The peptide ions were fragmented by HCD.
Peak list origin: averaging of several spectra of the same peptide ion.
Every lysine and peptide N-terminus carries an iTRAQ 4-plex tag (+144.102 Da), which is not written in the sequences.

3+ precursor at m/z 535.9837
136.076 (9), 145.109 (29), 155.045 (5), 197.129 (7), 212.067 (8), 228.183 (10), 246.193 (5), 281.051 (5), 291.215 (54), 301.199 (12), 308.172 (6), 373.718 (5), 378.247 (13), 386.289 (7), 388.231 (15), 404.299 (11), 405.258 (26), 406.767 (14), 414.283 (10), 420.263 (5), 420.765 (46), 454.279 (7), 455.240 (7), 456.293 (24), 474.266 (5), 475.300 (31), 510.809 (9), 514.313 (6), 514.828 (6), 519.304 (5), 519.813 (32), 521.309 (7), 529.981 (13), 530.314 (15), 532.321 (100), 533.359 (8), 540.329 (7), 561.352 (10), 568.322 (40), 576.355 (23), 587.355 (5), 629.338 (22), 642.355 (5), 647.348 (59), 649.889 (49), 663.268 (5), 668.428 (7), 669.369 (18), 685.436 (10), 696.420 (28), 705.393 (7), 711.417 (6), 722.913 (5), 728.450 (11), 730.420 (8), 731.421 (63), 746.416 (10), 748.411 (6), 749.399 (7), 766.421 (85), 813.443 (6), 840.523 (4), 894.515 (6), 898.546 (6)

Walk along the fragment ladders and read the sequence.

The precursor at m/z 535.9837, charge 3+, has a neutral mass of 1604.929 Da.

y series, read from the C-terminus, starting from water plus a proton (19.018):
y1 291.215: +272.197 = K(+144.10)
y2 405.258: +114.043 = N
y4 669.369: +264.111 = perhaps T + Y (order unknown)
y5 766.421: +97.052 = P
Last y -> MH+ (whole peptide): 839.52 = a gap of unknown composition

The b ions, taken from the N-terminus, build up from a proton (1.007):
b1 308.172: +307.165 = Y with the terminal +144.10
b2 455.240: +147.068 = F
b3 568.322: +113.082 = L/I
b4 840.523: +272.201 = K(+144.10)

Result: YFLKP[264.111 Da]NK, incomplete where a mass is shown. Leu and Ile weigh the same, so both are written L.

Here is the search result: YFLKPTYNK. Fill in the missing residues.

TY weighs 264.111, for the gap of 264.111.
The peptide's calculated mass is 1604.929 Da.

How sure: 99%
Assignments: [(136.076, "immonium Y"), (145.109, "intact tag"), (291.215, "y1"), (308.172, "b1"), (386.289, "int LK"), (388.231, "y2-NH3"), (405.258, "y2"), (420.765, "b4++"), (455.240, "b2"), (510.809, "b6-H2O++"), (519.813, "b6++"), (529.981, "parent-H2O+++"), (530.314, "parent-H2O+++ isotope"), (533.359, "int FLK"), (540.329, "a3"), (568.322, "b3"), (576.355, "y7++"), (649.889, "y8++"), (669.369, "y4"), (748.411, "y5-H2O"), (749.399, "y5-NH3"), (766.421, "y5"), (840.523, "b4")]